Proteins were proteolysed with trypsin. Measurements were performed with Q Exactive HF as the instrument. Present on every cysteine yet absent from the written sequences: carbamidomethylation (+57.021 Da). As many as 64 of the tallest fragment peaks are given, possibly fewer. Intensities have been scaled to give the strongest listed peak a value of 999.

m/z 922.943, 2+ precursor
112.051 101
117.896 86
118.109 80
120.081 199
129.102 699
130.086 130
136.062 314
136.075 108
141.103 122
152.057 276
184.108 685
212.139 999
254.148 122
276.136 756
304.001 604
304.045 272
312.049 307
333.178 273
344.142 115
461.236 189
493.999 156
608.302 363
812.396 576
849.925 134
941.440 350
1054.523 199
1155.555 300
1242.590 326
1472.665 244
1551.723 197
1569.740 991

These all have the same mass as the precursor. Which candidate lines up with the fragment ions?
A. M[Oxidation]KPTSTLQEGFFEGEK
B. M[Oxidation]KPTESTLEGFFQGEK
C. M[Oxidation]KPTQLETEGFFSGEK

Option B.

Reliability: 99%
Fragment matches:
212.14,b2-CH4SO
1569.74,b14
276.14,b2
129.10,y1-H2O
812.40,y7
608.30,y5
941.44,y8
1242.59,y11
1155.56,y10
333.18,y3
1472.67,y13
120.08,F immonium
1054.52,y9
1551.72,b14-H2O
461.24,y4
130.09,y1-NH3